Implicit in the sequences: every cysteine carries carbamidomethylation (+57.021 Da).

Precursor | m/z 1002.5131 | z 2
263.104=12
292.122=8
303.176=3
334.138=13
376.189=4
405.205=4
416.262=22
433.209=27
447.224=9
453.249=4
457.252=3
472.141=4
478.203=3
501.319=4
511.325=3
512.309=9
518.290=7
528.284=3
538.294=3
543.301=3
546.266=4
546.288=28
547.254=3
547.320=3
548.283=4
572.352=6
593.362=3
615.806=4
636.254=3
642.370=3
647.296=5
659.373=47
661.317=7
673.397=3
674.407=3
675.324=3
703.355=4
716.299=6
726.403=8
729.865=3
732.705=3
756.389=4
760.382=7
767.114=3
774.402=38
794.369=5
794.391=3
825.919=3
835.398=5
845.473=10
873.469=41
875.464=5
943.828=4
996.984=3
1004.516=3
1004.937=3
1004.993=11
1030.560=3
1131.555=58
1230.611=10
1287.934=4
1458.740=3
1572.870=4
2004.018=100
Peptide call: FDAVLLDVPCSNTGVIQR
Certainty: very strong, 99%
Molecular formula: C87H142N24O28S | Explained intensity: 69% | Backbone bonds with an ion: 11 of 17 | Protein match: Sun protein (Amuc_0561, B2UP28) | Location: 306-323 | Taxon: Akkermansia muciniphila | Precursor neutral mass: 2003.012 Da | Residues whose order the peaks leave open: F1-D2, P9-N12, G14-V15, Q17-R18
Labelled peaks:
* 263.104 = b2
* 303.176 = y2
* 334.138 = b3
* 416.262 = y3
* 433.209 = b4
* 528.284 = b5-H2O
* 546.288 = b5
* 572.352 = y5
* 615.806 = y11++
* 659.373 = b6
* 673.397 = y6
* 729.865 = y13++
* 756.389 = b7-H2O
* 774.402 = b7
* 845.473 = a8
* 873.469 = b8
* 1131.555 = y10
* 1230.611 = y11
* 1458.740 = y13
* 2004.018 = parent

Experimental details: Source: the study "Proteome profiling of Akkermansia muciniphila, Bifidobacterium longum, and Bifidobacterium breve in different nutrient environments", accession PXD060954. Sample source (organism): Akkermansia muciniphila ATCC BAA-835. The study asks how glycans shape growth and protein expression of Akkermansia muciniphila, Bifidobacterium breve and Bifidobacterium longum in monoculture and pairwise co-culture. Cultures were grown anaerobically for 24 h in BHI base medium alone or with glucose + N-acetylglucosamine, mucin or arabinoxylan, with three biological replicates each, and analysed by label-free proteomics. Recorded for this sample: strain: ATCC BAA-835; treatment: monoculture; medium: BHI base medium; material: cell pellet; time: 24 h. Peptides were produced with trypsin as the protease. The experiment used timsTOF Pro as its mass spectrometer.